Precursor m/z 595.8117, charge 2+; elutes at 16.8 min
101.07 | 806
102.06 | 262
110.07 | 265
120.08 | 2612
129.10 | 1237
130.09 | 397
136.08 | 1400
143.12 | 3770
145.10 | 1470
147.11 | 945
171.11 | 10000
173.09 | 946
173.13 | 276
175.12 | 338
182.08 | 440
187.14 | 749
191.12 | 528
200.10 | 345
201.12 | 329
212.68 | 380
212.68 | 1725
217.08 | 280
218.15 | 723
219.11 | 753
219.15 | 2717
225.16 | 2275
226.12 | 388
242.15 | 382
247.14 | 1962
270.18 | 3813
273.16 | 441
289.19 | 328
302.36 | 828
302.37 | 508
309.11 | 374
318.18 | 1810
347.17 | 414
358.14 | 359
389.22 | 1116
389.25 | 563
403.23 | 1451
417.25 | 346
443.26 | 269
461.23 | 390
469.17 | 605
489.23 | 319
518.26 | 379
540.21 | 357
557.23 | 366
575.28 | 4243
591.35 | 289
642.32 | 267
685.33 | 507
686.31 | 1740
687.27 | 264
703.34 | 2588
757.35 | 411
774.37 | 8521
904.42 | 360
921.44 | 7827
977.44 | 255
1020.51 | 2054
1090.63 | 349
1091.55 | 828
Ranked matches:
1. VAVFAQGDNAAK, firm
Modifications: none
Chemical formula: C52H83N15O17
Calculated monoisotopic mass: 1189.6091 Da
Precursor mass error: -0.2 ppm
Share of listed intensity explained: 80%
Bond coverage: 11 of 11
Protein: Large ribosomal subunit protein uL1 (rplA, Q5ZYQ3)
Species: Legionella pneumophila
Precursor neutral mass: 1189.609 Da
Residues whose order the peaks leave open: none
Matched peaks: 101.07 immonium Q, 120.08 immonium F, 129.10 y1-H2O, 130.09 y1-NH3, 143.12 a2, 147.11 y1, 171.11 b2, 191.12 int(FA-CO), 200.10 int(AQ), 201.12 y2-NH3, 218.15 y2, 219.11 int(FA), 219.15 int(VF-CO), 247.14 int(VF), 270.18 b3, 289.19 y3, 318.18 int(AVF), 347.17 int(FAQ), 358.14 int(GDNA), 389.22 int(AVFA), 389.25 a4, 403.23 y4, 417.25 b4, 461.23 y9++, 518.26 y5, 575.28 y6, 685.33 y7-H2O, 686.31 y7-NH3, 703.34 y7, 757.35 y8-NH3, 774.37 y8, 904.42 y9-NH3, 921.44 y9, 1020.51 y10, 1091.55 y11

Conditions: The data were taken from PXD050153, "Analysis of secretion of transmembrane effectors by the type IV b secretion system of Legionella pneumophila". Taxonomy: Legionella pneumophila. Peptides were generated by digestion with trypsin. Fragmentation was carried out by HCD, with Q Exactive as the instrument.